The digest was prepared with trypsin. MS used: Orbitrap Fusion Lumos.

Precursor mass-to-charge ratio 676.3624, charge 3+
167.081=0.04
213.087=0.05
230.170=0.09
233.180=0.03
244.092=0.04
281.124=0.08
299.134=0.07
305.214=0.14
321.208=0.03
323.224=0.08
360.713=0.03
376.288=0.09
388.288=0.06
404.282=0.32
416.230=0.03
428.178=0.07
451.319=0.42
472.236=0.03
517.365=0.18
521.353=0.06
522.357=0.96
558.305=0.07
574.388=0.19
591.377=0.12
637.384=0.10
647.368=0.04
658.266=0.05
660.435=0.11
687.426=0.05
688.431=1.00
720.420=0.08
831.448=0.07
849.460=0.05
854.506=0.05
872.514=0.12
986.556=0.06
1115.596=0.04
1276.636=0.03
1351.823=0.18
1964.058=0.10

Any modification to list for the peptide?
Yes, the peptide bears a TMTpro tag on the N-terminus, oxidation on M10 and a TMTpro tag on K13.

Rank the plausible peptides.
- [TMTpro]-VLGNPSNEEM[Oxidation]NAK[TMTpro] (confidence 99%)

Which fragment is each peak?
internal NE: 244.092
internal NPS-H2O: 281.124
internal NPS: 299.134
tag ion: 305.214
a1: 376.288
b1: 404.282
internal PSNE: 428.178
y1: 451.319
b2: 517.365
y2: 522.357
b3: 574.388
a4: 660.435
b4: 688.431
b6-H2O: 854.506
b6: 872.514
b7: 986.556
b8: 1115.596

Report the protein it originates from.
Myosin light chain 1/3, skeletal muscle isoform (Myl1, P05977), residues 88 to 100.

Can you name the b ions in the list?
b1, b2, b3, b4, b6, b7 and b8.

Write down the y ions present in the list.
y1 and y2.